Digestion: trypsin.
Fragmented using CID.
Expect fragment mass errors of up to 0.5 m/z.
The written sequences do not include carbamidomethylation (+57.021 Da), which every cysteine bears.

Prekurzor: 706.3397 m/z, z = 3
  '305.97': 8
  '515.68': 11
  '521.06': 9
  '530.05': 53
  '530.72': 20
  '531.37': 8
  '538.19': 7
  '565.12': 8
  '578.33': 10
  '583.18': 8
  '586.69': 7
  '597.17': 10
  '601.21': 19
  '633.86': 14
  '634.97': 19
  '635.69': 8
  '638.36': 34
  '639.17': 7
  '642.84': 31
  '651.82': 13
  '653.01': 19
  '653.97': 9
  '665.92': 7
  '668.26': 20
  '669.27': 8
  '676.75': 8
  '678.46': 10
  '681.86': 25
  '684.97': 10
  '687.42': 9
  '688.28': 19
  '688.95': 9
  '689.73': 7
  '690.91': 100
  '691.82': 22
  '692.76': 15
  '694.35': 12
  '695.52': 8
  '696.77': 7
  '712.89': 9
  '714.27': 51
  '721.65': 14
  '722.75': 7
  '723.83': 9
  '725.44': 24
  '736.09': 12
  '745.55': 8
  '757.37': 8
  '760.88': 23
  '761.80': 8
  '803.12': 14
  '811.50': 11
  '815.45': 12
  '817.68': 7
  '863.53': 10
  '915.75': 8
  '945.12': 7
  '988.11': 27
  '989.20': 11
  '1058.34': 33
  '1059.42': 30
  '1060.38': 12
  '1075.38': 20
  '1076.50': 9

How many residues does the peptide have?
Number of residues: 18.

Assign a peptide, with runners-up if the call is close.
AAEEFHPYIPFFATFDSK
Chance of being right: 0.99

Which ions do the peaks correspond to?
530.72 is y(9)++, 586.69 is y(10)++, 597.17 is y(5), 642.84 is b(11)-H2O++, 651.82 is b(11)++, 668.26 is y(6) or y(11)++, 725.44 is b(12)++, 760.88 is b(13)++, 811.50 is b(14)++, 815.45 is y(7), 988.11 is y(16)++, 1058.34 is b(9)

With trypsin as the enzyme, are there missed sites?
No, none.

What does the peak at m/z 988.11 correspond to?
The signal at m/z 988.11 is annotated y(16)++: the last 16 residues (EEFHPYIPFFATFDSK), charge 2+.

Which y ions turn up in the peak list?
y5, y7, y9, y10 and y16.